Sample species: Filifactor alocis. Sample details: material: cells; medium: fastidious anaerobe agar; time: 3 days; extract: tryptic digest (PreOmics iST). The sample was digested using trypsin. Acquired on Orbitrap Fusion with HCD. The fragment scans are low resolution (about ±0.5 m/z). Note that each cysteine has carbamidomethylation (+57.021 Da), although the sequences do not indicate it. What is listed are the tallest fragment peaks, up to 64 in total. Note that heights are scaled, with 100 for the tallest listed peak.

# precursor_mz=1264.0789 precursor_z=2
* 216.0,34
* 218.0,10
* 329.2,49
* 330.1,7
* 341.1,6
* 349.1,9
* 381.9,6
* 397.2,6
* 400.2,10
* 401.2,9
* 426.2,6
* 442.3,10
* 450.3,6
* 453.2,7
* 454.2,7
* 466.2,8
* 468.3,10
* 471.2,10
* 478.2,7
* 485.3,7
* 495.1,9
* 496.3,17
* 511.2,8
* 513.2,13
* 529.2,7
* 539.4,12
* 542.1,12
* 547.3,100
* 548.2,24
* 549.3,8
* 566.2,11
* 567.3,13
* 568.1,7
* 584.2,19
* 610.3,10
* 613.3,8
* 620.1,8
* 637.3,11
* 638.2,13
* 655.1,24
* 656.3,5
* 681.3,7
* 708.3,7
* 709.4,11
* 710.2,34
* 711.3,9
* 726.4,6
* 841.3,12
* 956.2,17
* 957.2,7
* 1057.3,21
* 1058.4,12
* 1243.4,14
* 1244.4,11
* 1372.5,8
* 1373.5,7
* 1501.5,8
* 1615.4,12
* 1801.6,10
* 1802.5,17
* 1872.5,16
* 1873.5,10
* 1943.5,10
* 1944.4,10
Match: TNLLAAAAGENEEWTDMYPTMAK
ID confidence: 0.99
Molecular formula: C109H167N27O38S2
Explained intensity: 77%
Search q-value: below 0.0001
Protein: Rubredoxin (HMPREF0389_01209, D6GSX2)
Protein positions: 78-100
Organism: Filifactor alocis
Observed mass: 2526.143 Da
Residues the ladder does not order: T1-N2, G9-E10, A22-K23
Marked peaks:
218.0  y2
349.1  y3
450.3  y4
547.3  y5
710.2  y6
841.3  y7
956.2  y8
1057.3  y9
1243.4  y10
1372.5  y11
1501.5  y12
1615.4  y13
1801.6  y15
1872.5  y16
1943.5  y17
216.0  b2
329.2  b3
442.3  b4
513.2  b5
584.2  b6
655.1  b7
726.4  b8
529.2  y5-H2O
495.1  b5-H2O
496.3  b5-NH3
566.2  b6-H2O
567.3  b6-NH3
637.3  b7-H2O
638.2  b7-NH3
708.3  b8-H2O
709.4  b8-NH3
485.3  a5
548.2  y5 13C
568.1  b6-NH3 13C
656.3  b7 13C
711.3  y6 13C
957.2  y8 13C
1058.4  y9 13C
1244.4  y10 13C
1373.5  y11 13C
1873.5  y16 13C
1944.4  y17 13C